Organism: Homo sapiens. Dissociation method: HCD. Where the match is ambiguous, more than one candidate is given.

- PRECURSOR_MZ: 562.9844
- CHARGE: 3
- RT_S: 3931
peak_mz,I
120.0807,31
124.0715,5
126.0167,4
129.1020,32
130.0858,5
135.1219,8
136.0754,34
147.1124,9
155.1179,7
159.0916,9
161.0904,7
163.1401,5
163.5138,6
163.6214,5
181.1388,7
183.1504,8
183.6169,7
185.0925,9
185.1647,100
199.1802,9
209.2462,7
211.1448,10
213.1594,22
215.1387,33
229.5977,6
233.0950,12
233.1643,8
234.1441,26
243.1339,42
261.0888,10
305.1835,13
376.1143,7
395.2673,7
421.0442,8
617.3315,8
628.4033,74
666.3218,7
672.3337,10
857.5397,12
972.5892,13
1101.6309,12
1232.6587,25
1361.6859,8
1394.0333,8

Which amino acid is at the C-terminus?
K = lysine.

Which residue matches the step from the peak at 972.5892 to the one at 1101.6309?
The match is glutamate (E): gap 129.0417, residue mass 129.0426.

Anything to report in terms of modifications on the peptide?
No.

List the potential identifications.
#1 IVIEMEDTKPLLASK [0.99]

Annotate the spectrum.
- a2, 185.1647
- y6, 628.4033
- internal-IE, 243.1339
- internal-IE-CO, 215.1387
- y1-H2O, 129.1020
- y2, 234.1441
- y11, 1232.6587
- b2, 213.1594
- y9, 972.5892
- y3, 305.1835
- internal-EM-CO, 233.0950
- y10, 1101.6309
- y8, 857.5397
- internal-PL, 211.1448
- internal-EM, 261.0888
- y1, 147.1124
- internal-PL-CO, 183.1504
- y12, 1361.6859
- internal-MED, 376.1143
- internal-PLLA, 395.2673
- y1-NH3, 130.0858

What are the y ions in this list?
y1, y2, y3, y6, y8, y9, y10, y11 and y12.